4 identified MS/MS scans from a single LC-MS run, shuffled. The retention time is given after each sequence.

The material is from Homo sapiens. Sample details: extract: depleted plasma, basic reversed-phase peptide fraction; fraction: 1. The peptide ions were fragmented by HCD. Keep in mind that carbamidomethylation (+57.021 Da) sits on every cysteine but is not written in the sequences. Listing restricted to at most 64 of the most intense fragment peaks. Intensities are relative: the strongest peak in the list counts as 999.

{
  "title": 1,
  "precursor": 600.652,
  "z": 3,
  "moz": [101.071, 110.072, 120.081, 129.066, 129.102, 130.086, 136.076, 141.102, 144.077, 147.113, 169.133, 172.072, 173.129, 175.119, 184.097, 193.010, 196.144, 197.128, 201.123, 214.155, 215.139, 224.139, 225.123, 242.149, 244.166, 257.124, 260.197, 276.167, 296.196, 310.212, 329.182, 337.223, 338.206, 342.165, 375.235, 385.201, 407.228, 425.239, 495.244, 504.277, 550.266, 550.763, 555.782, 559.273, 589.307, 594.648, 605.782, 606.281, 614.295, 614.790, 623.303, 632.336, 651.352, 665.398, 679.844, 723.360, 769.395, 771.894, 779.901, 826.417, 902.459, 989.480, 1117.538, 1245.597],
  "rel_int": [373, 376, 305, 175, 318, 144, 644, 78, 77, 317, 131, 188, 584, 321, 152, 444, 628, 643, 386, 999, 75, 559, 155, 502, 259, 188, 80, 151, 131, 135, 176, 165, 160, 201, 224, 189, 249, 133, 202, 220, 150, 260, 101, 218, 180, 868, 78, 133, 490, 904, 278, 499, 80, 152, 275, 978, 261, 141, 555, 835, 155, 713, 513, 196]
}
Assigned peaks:
m/z 214.155: a2
m/z 723.360: y12^2+
m/z 614.790: y10-NH3^2+
m/z 594.648: parent-H2O^3+
m/z 826.417: y7
m/z 989.480: y8
m/z 136.076: imm. Y
m/z 173.129: IS-CO internal
m/z 224.139: b2-H2O
m/z 779.901: y13^2+
m/z 1117.538: y9
m/z 242.149: b2
m/z 632.336: y5
m/z 614.295: y10-H2O^2+
m/z 201.123: IS internal
m/z 110.072: imm. H
m/z 101.071: a1
m/z 175.119: y1
m/z 623.303: y10^2+
m/z 679.844: y11^2+
m/z 769.395: y6
m/z 550.763: y9-NH3^2+
m/z 375.235: y3
m/z 504.277: y4
m/z 559.273: y9^2+
m/z 495.244: y8^2+
m/z 1245.597: y10
m/z 385.201: y6^2+
m/z 257.124: QQ internal
m/z 329.182: SIQ internal
m/z 337.223: b3-H2O
m/z 338.206: b3-NH3
m/z 225.123: b2-NH3
m/z 665.398: b6-H2O
m/z 276.167: y2
m/z 550.266: y9-H2O^2+
m/z 425.239: b4-NH3
Likeliest peptide: QLISIQQYGHQEVTR 0.99
tR = 70.8 min

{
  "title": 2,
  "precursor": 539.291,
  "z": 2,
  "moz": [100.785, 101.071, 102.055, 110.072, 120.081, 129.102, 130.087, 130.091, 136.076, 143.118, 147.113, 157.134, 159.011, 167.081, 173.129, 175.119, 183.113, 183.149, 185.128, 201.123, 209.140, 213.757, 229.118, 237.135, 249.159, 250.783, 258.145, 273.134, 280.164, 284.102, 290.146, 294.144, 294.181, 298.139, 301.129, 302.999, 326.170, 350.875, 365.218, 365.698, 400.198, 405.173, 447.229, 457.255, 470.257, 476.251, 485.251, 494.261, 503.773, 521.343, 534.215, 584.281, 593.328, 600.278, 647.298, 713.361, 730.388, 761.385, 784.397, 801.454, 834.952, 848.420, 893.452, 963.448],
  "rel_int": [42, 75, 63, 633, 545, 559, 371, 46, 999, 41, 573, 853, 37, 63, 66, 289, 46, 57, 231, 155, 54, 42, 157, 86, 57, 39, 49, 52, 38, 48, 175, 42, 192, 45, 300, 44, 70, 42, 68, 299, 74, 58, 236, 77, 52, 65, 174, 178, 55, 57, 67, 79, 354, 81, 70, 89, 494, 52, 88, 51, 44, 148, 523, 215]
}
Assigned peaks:
m/z 136.076: imm. Y
m/z 157.134: a2
m/z 110.072: imm. H
m/z 147.113: y1
m/z 129.102: y1-H2O
m/z 120.081: imm. F
m/z 893.452: y7
m/z 730.388: y6
m/z 130.087: y1-NH3
m/z 593.328: y5
m/z 301.129: YH internal
m/z 365.698: y6^2+
m/z 447.229: y7^2+
m/z 185.128: b2
m/z 294.181: y2
m/z 494.261: y4
m/z 485.251: b4
m/z 229.118: VE internal
m/z 201.123: VE-CO internal
m/z 713.361: b6
m/z 784.397: b7
m/z 237.135: HV internal
m/z 457.255: a4
m/z 400.198: YHV internal
m/z 365.218: y3
m/z 476.251: y4-H2O
m/z 102.055: imm. E
m/z 503.773: y8^2+
m/z 209.140: HV-CO internal
m/z 273.134: YH-CO internal
Likeliest peptide: ALYHVEAFK 0.99
tR = 60.5 min

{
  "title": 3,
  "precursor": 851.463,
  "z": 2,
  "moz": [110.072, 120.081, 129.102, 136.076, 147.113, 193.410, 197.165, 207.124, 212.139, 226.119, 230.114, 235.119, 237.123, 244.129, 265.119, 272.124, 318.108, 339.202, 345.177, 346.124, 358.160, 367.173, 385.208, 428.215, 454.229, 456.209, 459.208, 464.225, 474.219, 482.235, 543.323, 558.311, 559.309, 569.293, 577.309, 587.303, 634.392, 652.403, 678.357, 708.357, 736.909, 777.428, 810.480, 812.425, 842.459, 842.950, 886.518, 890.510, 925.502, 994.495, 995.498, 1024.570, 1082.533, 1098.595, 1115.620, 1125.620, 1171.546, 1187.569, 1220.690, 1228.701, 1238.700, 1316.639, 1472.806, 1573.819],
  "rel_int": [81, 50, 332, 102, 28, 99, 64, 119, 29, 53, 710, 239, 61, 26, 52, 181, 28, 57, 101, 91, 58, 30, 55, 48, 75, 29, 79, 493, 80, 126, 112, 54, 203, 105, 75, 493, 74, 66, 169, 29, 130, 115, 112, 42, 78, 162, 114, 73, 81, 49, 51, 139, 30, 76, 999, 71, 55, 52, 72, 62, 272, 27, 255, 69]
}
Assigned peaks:
m/z 1115.620: y10
m/z 230.114: y2
m/z 464.225: y4
m/z 587.303: b5
m/z 1238.700: b11
m/z 1472.806: b13
m/z 235.119: PH internal
m/z 559.309: a5
m/z 678.357: y6
m/z 842.950: parent-NH3^2+
m/z 1024.570: b9
m/z 736.909: b13^2+
m/z 207.124: PH-CO internal
m/z 777.428: y7
m/z 569.293: b5-H2O
m/z 345.177: b3
m/z 346.124: TDE internal
m/z 925.502: b8
m/z 110.072: imm. H
m/z 474.219: b4
m/z 459.208: TDEL internal
m/z 842.459: parent-H2O^2+
m/z 1098.595: y10-NH3
m/z 577.309: y5
m/z 890.510: y8
m/z 1220.690: b11-H2O
m/z 1125.620: b10
m/z 1573.819: y14
m/z 652.403: PQLVTL internal
m/z 1228.701: y11
m/z 358.160: DEL internal
m/z 339.202: LPQ internal
m/z 558.311: y10^2+
m/z 226.119: PQ internal
m/z 367.173: y3
m/z 212.139: b2-H2O
m/z 456.209: b4-H2O
Likeliest peptide: KTDELPQLVTLPHPN 0.99
tR = 88.8 min

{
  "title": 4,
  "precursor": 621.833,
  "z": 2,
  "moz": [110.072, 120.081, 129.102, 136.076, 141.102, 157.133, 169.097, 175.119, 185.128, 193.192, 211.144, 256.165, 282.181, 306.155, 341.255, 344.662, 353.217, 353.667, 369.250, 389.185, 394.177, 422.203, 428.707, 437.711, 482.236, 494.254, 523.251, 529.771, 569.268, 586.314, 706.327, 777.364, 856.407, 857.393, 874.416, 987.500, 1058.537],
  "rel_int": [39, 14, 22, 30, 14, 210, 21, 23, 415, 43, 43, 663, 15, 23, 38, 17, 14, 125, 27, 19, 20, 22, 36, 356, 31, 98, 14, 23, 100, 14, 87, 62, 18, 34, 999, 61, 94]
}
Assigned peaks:
m/z 874.416: y8
m/z 256.165: b3
m/z 185.128: b2
m/z 437.711: y8^2+
m/z 157.133: a2
m/z 353.667: y6^2+
m/z 569.268: y5
m/z 494.254: y9^2+
m/z 1058.537: y10
m/z 706.327: y6
m/z 777.364: y7
m/z 987.500: y9
m/z 211.144: LP internal
m/z 110.072: imm. H
m/z 341.255: a4
m/z 428.707: y8-H2O^2+
m/z 857.393: y8-NH3
m/z 482.236: y4
m/z 136.076: imm. Y
m/z 369.250: b4
m/z 175.119: y1
m/z 529.771: y10^2+
m/z 306.155: PAH internal
m/z 169.097: PA internal
m/z 389.185: y7^2+
m/z 856.407: y8-H2O
m/z 344.662: y6-H2O^2+
m/z 282.181: ALP internal
m/z 586.314: y11^2+
m/z 353.217: ALPA internal
m/z 141.102: PA-CO internal
Likeliest peptide: ALALPAHSYSGR 0.99
tR = 54.8 min